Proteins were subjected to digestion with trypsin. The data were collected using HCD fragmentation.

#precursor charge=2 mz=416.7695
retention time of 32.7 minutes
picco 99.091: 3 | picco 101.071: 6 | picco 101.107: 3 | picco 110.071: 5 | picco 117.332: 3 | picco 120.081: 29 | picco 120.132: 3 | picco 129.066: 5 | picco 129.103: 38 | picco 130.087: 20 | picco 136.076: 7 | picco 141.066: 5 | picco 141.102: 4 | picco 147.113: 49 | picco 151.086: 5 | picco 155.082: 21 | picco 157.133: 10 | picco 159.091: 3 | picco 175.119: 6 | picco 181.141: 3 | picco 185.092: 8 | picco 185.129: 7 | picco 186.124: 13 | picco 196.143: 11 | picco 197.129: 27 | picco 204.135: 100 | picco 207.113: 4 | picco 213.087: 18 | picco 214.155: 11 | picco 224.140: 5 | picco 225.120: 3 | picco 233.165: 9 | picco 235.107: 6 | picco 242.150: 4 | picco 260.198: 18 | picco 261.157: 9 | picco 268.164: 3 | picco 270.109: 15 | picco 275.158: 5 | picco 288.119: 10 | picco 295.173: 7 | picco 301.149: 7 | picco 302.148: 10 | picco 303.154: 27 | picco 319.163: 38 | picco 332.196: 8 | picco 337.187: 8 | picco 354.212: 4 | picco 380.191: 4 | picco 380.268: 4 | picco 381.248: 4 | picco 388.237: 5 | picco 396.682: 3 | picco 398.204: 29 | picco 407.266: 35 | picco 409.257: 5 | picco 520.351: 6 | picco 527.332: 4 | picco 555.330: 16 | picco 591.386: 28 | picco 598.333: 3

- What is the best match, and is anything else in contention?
  QLAIFLK, 99%

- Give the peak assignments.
  101.071 -> a1, 101.107 -> imm K, 120.081 -> imm F, 129.103 -> y1-H2O, 130.087 -> y1-NH3, 147.113 -> y1, 214.155 -> a2, 224.140 -> b2-H2O, 242.150 -> b2, 260.198 -> y2, 332.196 -> internal-AIF, 407.266 -> y3, 520.351 -> y4, 555.330 -> b5-H2O, 591.386 -> y5